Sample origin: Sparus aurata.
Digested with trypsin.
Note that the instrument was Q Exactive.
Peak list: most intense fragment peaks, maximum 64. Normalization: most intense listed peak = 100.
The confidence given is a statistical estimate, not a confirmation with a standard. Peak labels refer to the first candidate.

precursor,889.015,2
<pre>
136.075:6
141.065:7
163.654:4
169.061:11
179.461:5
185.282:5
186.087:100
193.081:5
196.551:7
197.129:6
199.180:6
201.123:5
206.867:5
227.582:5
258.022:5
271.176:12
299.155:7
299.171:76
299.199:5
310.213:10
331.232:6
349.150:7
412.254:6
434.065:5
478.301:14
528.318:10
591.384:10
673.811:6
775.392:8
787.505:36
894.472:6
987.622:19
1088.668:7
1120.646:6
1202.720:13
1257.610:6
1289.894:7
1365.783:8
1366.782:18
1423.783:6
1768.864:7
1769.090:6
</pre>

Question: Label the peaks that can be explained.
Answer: 136.075: immonium Y | 169.061: b2-NH3 | 186.087: b2 | 197.129: internal PV | 201.123: internal SL | 271.176: a3 | 299.171: b3 | 310.213: internal LPV | 331.232: y3 | 412.254: b4 | 478.301: y4 | 528.318: internal PVLFA | 591.384: y5 | 787.505: y7 | 987.622: y9 | 1088.668: y10 | 1202.720: y11 | 1365.783: y12

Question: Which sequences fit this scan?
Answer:
#1 ANLIYNTSLPVLFAIK - confident

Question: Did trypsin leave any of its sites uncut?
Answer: The peptide contains none.

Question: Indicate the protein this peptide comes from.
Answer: Sulfide:quinone oxidoreductase, mitochondrial (SQOR, A0A671WFM8), residues 241 to 256.

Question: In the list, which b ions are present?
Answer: b2, b3 and b4.

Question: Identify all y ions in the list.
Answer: y3, y4, y5, y7, y9, y10, y11 and y12.